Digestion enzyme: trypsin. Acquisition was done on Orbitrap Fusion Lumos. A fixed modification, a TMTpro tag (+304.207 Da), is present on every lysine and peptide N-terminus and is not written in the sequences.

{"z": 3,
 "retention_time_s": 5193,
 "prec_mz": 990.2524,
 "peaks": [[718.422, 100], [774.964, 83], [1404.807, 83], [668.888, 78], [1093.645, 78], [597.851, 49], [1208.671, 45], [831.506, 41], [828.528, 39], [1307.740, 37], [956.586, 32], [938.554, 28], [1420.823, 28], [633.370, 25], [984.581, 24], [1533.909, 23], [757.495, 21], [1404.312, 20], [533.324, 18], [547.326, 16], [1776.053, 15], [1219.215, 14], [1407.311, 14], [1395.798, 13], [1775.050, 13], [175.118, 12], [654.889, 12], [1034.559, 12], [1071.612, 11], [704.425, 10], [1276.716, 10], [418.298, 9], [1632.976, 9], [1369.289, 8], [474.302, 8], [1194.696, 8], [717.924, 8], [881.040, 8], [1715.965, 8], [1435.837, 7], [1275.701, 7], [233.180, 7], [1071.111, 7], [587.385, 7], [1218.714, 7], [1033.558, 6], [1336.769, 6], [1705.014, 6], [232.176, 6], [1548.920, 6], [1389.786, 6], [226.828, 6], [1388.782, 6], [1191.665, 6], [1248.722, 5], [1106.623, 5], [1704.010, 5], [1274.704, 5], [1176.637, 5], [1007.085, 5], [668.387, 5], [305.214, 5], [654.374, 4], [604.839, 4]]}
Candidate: LDKNDAAVLLVDHQAGLLSLVR
Confidence: confident
Precursor error: -0.4 ppm
Intensity explained: 78%
Backbone bonds with an ion: 16 of 21
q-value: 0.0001
Residues the ladder does not order: K3-D5, G16-L17, S19-V21
Explained peaks: y1 (175.118) | y4 (474.302) | y5 (587.385) | y7 (757.495) | y8 (828.528) | y9 (956.586) | y10 (1093.645) | y10^2+ (547.326) | y11 (1208.671) | y11^2+ (604.839) | y12 (1307.740) | y12^2+ (654.374) | y13 (1420.823) | y14 (1533.909) | y15 (1632.976) | y16 (1704.010) | y17 (1775.050) | y20^2+ (1218.714) | b1 (418.298) | b2 (533.324) | b5 (1194.696) | b5^2+ (597.851) | b6^2+ (633.370) | b7 (1336.769) | b7^2+ (668.888) | b8 (1435.837) | b8^2+ (718.422) | b9 (1548.920) | b9^2+ (774.964) | b10^2+ (831.506) | b11^2+ (881.040) | b12^2+ (938.554) | b13^2+ (1007.085) | b14^2+ (1071.111) | b15^2+ (1106.623) | p-NH3^3+ (984.581) | cleaved tag (305.214) | b14^2+ 13C (1071.612) | y20^2+ 13C (1219.215) | y16 13C (1705.014) | y17 13C (1776.053)